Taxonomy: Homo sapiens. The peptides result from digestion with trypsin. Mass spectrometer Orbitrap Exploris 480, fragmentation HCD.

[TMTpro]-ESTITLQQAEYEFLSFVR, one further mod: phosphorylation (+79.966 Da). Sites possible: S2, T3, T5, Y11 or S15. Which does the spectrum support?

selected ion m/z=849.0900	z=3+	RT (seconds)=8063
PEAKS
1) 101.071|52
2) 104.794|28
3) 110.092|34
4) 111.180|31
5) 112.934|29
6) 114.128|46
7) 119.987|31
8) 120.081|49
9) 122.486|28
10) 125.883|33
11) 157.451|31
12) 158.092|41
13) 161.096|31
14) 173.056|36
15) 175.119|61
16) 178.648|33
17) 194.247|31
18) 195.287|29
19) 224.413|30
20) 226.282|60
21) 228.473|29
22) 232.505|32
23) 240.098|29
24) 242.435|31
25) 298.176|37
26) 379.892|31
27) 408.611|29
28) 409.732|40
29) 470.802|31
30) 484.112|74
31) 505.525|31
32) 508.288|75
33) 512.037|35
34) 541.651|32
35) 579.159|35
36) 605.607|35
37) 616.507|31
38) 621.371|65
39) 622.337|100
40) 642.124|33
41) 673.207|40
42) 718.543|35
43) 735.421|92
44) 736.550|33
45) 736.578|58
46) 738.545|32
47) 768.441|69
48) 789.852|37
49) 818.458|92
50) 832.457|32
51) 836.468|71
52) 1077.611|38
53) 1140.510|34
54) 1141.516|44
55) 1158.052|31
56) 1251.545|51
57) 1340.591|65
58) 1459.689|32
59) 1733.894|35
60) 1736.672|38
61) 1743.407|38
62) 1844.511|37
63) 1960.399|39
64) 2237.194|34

Y11 bears the modification, and the peptide is [TMTpro]-ESTITLQQAEY[Phospho]EFLSFVR. Putting the modification on Y11 matches y4+ at 508.288, y5+ at 621.371 and y6+ at 768.441; putting it on S15 does not. The assignment to Y11 agrees with b5+ at 836.468, b7+ at 1077.611 and y10+ at 1340.591, while the assignment to T5 does not. There is a fit between b3+ at 622.337, b4+ at 735.421 and b5+ at 836.468 and Y11, and none between b3+ at 622.337, b4+ at 735.421 and b5+ at 836.468 and T3.

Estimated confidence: very strong, 99%
Annotation:
175.119	y1+
508.288	y4+
621.371	y5+
768.441	y6+
1140.510	y8+
1340.591	y10+
622.337	b3+
735.421	b4+
836.468	b5+
1077.611	b7+
158.092	y1-NH3+
1251.545	y9-H2O+
789.852	y12-H2O++
818.458	b5-H2O+
101.071	immonium Q
120.081	immonium F
1141.516	y8+ M+1